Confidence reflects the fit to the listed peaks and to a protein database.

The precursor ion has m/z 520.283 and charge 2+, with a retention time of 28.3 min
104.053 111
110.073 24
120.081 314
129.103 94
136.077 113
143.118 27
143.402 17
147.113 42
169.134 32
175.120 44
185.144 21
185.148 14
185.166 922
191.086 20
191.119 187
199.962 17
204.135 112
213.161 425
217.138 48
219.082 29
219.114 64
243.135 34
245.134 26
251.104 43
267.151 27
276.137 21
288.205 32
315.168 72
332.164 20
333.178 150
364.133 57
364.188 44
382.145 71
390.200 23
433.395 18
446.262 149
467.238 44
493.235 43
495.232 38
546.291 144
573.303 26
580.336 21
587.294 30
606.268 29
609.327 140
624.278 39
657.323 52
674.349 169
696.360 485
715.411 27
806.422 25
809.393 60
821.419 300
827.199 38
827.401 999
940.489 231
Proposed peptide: VLMSYLEGK, probability 0.99
Modifications: none
Calculated monoisotopic mass: 1038.5420 Da
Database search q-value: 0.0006
Measured neutral mass: 1038.551 Da
Order not shown by the fragments: none
Fragment ions: y7 at 827.401 | a2 at 185.166 | y6 at 696.360 | b2 at 213.161 | y8 at 940.489 | y3 at 333.178 | y4 at 446.262 | y5 at 609.327 | immonium Y at 136.077 | y2 at 204.135 | immonium M at 104.053 | y1-H2O at 129.103 | y3-H2O at 315.168 | internal-MSY at 382.145 | y7-H2O at 809.393 | internal-MSY-H2O at 364.133 | internal-LM-CO at 217.138 | internal-SYL at 364.188 | internal-SYLE at 493.235 | internal-SY at 251.104 | y1 at 147.113 | internal-LMSY at 495.232 | internal-LE at 243.135 | internal-MS at 219.082 | internal-LM at 245.134 | internal-MS-CO at 191.086 | internal-LMS at 332.164

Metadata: Species sampled: Desulfofundulus sp. TPOSR. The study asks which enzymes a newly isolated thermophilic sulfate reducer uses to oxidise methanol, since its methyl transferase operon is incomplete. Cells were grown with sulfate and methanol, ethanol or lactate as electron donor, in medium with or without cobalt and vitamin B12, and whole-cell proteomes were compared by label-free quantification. Recorded for this sample: strain: TPOSR (DSM 110707); genome: GCF_011393055.1; material: cells; treatment: lactate (20 mM) as electron donor; time: mid-exponential phase. The protease used was trypsin. Instrument: Orbitrap Exploris 480; fragmentation: HCD.